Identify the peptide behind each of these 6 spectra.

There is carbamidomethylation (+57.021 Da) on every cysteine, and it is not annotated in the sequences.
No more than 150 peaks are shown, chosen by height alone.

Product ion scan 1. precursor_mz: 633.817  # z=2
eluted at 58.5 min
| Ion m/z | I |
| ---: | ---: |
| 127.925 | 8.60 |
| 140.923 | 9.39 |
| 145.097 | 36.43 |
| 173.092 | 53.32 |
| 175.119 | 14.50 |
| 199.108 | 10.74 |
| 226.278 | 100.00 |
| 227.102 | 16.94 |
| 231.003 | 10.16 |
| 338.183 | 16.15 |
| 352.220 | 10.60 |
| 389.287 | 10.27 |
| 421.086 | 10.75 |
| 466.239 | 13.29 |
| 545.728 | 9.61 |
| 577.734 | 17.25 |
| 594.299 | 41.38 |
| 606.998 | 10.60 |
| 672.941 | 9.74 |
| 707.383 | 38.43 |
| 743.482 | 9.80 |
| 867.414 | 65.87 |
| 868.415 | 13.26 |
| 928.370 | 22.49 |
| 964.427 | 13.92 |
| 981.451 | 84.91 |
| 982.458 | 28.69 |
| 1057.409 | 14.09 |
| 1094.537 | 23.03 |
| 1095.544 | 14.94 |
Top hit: TALNCLQQYR (confidence 0.99)
Calculated mass: 1265.6187 Da
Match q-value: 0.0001
Source protein: Golgi apparatus protein 1 (CHLRE_01g005050v5, A8JFZ2)
Protein's organism: Chlamydomonas reinhardtii
Observed mass: 1265.619 Da
Assigned peaks: y1 at 175.119, y2 at 338.183, y3 at 466.239, y4 at 594.299, y5 at 707.383, y6 at 867.414, y7 at 981.451, y8 at 1094.537, b2 at 173.092, y7-NH3 at 964.427, a2 at 145.097, y6+i at 868.415, y7+i at 982.458, y8+i at 1095.544

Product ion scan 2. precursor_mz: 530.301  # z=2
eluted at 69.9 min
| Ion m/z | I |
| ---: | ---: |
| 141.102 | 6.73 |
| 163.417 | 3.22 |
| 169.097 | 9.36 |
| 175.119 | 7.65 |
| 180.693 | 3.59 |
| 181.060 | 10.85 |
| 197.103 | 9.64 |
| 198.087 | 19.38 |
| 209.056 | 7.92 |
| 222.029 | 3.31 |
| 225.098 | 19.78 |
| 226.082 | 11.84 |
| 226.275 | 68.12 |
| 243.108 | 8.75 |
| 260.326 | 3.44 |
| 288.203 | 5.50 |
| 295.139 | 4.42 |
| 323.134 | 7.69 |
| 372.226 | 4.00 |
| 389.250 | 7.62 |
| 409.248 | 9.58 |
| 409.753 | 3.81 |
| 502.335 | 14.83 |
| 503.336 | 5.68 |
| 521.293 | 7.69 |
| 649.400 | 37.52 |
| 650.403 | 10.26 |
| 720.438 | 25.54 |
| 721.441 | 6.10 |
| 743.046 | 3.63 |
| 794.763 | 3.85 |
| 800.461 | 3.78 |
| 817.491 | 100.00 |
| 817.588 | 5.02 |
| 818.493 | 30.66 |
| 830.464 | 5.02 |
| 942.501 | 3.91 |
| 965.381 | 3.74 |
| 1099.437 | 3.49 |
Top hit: QNPAFLTLR (confidence 0.99)
Calculated mass: 1058.5873 Da
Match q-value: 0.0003
Source protein: Prohibitin (CHLRE_02g088000v5, A8I8V6)
Protein's organism: Chlamydomonas reinhardtii
Observed mass: 1058.587 Da
Assigned peaks: y1 at 175.119, y2 at 288.203, y3 at 389.250, y4 at 502.335, y5 at 649.400, y6 at 720.438, y7 at 817.491, y7^2 at 409.248, b2 at 243.108, y3-NH3 at 372.226, y7-NH3 at 800.461, b2-H2O at 225.098, b2-NH3 at 226.082, b3-NH3 at 323.134, parent-H2O^2 at 521.293, internal PA-CO at 141.102, internal PA at 169.097, y7^2+i at 409.753, y4+i at 503.336, y5+i at 650.403, y6+i at 721.441, y7+i at 818.493

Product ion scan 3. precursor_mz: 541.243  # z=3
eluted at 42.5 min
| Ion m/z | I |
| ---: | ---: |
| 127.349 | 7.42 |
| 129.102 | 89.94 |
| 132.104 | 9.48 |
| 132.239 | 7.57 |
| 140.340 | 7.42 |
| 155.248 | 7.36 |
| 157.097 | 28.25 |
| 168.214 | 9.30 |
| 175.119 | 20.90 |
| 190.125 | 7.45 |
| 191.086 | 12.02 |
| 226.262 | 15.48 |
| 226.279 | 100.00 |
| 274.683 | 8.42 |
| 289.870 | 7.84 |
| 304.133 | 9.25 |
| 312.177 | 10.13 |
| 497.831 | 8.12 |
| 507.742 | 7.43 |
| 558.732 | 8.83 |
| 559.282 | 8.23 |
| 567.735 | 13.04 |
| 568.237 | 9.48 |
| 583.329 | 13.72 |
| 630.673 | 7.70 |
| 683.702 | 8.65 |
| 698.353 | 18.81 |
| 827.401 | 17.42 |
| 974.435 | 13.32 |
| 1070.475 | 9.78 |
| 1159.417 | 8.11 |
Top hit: GVM[Oxidation]ALCM[Oxidation]EDGTLHR (confidence 0.99)
Calculated mass: 1620.7058 Da
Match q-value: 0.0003
Source protein: Succinate dehydrogenase [ubiquinone] flavoprotein subunit, mitochondrial (CHLRE_14g619133v5, A8HP06)
Protein's organism: Chlamydomonas reinhardtii
Observed mass: 1620.707 Da
Assigned peaks: y1 at 175.119, y2 at 312.177, y5 at 583.329, y6 at 698.353, y7 at 827.401, y8 at 974.435, y9^2 at 567.735, b2 at 157.097, b3 at 304.133, y9-H2O^2 at 558.732, a2 at 129.102, y9^2+i at 568.237

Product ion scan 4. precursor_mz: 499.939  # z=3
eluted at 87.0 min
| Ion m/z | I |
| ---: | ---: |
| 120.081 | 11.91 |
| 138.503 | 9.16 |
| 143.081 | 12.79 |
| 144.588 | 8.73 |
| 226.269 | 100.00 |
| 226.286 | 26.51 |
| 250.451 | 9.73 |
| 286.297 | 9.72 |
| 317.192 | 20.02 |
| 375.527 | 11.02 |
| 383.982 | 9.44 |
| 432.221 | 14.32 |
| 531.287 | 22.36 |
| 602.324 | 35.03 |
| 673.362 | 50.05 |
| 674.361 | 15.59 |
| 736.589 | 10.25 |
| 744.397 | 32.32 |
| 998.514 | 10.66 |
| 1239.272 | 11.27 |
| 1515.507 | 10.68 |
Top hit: LDAGLGQVAAAVDAAR (confidence 0.90)
Calculated mass: 1496.7947 Da
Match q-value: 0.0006
Source protein: Uncharacterized protein (CHLRE_18g749797v5, A0A2K3CNK3)
Protein's organism: Chlamydomonas reinhardtii
Observed mass: 1496.795 Da
Assigned peaks: y3 at 317.192, y4 at 432.221, y5 at 531.287, y6 at 602.324, y7 at 673.362, y8 at 744.397, internal AA at 143.081, y7+i at 674.361

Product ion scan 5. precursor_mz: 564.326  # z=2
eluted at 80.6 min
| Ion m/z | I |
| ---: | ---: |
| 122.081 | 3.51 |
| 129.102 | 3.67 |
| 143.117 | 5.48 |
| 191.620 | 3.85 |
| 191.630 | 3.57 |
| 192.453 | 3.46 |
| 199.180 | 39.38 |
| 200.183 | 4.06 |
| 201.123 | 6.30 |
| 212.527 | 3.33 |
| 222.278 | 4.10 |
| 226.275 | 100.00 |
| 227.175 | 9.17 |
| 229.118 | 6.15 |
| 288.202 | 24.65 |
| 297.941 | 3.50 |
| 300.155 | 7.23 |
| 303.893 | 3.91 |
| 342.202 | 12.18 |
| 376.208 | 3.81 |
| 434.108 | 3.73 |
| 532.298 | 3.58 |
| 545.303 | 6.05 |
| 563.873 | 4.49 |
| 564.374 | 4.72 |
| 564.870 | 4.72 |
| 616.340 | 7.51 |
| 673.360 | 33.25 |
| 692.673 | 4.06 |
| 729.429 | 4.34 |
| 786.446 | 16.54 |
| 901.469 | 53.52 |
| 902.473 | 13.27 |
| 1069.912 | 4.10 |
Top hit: LIDLGAAADLR (confidence 0.99)
Calculated mass: 1126.6346 Da
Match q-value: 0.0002
Observed mass: 1126.637 Da
Assigned peaks: y2 at 288.202, y5 at 545.303, y6 at 616.340, y7 at 673.360, y8 at 786.446, y9 at 901.469, b2 at 227.175, b3 at 342.202, a2 at 199.180, internal ID-CO at 201.123, internal ID at 229.118, internal ADL at 300.155, a2+i at 200.183, y9+i at 902.473

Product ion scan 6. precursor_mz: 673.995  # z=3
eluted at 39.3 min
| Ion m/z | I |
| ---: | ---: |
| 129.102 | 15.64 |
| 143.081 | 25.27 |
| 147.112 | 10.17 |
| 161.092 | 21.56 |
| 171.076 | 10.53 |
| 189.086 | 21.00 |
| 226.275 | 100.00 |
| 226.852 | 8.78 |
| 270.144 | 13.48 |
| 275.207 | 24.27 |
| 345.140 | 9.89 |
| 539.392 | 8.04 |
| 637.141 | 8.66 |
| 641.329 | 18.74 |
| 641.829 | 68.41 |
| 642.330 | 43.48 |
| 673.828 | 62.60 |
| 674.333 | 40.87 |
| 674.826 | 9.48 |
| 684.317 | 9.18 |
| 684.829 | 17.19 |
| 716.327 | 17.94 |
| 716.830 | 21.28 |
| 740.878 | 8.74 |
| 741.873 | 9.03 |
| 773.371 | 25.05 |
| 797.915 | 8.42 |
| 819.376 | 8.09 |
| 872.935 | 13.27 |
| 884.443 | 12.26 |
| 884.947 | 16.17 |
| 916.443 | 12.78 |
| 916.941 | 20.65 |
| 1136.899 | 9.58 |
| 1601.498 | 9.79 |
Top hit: STSSLLTNIHM[Oxidation]DQGEDKK (confidence 0.90)
Calculated mass: 2018.9579 Da
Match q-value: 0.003
Source protein: DNA-directed RNA polymerase subunit beta'' (rpoC2, Q7PCJ6)
Protein's organism: Chlamydomonas reinhardtii
Observed mass: 2018.963 Da
Assigned peaks: y1 at 147.112, y2 at 275.207, y7 at 819.376, y12^2 at 716.327, y15^2 at 872.935, y16^2 at 916.443, b2 at 189.086, y1-H2O at 129.102, y16-CH4SO^2 at 884.443, b2-H2O at 171.076, b4-H2O at 345.140, a2 at 161.092, y12^2+i at 716.830, y16-CH4SO^2+i at 884.947, y16^2+i at 916.941

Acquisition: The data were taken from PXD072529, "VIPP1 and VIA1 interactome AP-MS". Species in the dataset: Synechocystis sp. PCC 6803 and Chlamydomonas reinhardtii. The sample: extract: co-immunoprecipitation eluate, in-gel trypsin digest. The protease used was trypsin. Fragmentation used: HCD.